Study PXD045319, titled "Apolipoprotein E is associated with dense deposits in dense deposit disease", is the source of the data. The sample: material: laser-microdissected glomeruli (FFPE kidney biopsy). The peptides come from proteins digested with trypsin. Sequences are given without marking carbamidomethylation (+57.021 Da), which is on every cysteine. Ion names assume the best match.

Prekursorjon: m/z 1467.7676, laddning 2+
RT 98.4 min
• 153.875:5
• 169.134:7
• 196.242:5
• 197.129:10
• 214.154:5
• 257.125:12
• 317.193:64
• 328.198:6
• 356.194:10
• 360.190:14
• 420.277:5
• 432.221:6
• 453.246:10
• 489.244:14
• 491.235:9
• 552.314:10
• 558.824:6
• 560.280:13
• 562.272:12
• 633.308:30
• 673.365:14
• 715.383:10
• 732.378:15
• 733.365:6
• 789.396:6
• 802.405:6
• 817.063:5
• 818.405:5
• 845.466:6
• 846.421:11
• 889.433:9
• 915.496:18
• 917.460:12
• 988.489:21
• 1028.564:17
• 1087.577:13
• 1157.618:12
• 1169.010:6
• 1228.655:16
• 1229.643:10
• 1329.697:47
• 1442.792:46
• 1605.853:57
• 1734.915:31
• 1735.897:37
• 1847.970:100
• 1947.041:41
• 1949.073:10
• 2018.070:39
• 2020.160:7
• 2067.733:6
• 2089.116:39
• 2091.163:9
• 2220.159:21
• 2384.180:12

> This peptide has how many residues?
Length: 29 residues.

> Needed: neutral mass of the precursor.
Subtract 1.00728 from the m/z and multiply the result by 2: 2933.521 Da.

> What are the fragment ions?
y3 (317.193), y4 (432.221), y5 (489.244), y6 (560.280), y7 (673.365), y8 (802.405), y9 (915.496), y10 (1028.564), y11 (1157.618), y12 (1228.655), y14 (1442.792), y16 (1734.915), y17 (1847.970), y18 (1947.041), y19 (2018.070), y20 (2089.116), y21 (2220.159), b5 (356.194), b6 (453.246), b7 (552.314), b8 (715.383), b9 (846.421), b10 (917.460), b11 (988.489), b12 (1087.577), b14 (1329.697), b16 (1605.853), a5 (328.198), int(PV-CO) (169.134), int(PV) (197.129), int(GAGA) (257.125), int(PVY) (360.190), int(PVYM) (491.235), int(PVYMA) (562.272), int(PVYMAA) (633.308)

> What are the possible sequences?
VGAGAPVYMAAVLEYLTAEILELAGN[Deamidated]AAR
Confidence in the match: 0.99

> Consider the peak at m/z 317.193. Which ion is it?
The peak at m/z 317.193 belongs to y3, i.e. the last 3 residues (AAR), charge 1+.

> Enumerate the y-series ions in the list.
y3, y4, y5, y6, y7, y8, y9, y10, y11, y12, y14, y16, y17, y18, y19, y20 and y21.